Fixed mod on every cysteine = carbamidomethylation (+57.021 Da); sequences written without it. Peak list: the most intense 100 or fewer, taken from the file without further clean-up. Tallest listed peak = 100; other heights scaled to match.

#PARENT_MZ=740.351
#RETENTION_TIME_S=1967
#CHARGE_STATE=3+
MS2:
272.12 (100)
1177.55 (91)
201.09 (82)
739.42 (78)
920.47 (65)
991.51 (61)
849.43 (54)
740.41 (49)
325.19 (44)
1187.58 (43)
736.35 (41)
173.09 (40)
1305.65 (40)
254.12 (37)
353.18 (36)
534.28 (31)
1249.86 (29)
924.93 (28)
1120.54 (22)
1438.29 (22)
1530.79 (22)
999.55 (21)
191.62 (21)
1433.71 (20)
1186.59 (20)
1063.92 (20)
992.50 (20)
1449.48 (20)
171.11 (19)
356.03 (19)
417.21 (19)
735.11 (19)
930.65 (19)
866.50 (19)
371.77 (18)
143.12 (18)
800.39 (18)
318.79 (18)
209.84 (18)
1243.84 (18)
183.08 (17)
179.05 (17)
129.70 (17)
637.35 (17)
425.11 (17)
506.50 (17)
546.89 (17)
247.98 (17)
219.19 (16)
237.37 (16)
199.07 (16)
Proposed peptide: EAAVAQSEQQGEAALSDARCK (high)
PTMs: only the fixed ones
Molecular formula: C88H147N29O36S
Matched intensity: 51%
Cleavages seen: 12 of 20
Marked peaks:
- 143.12: internal AV-CO
- 171.11: internal AV
- 173.09: a2
- 183.08: b2-H2O
- 201.09: b2
- 254.12: b3-H2O
- 272.12: b3
- 353.18: b4-H2O
- 534.28: y4
- 736.35: y6
- 849.43: y7
- 920.47: y8
- 924.93: y17++
- 991.51: y9
- 1120.54: y10
- 1177.55: y11
- 1305.65: y12
- 1433.71: y13

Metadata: Species sampled: Homo sapiens. The experiment used HCD for fragmentation.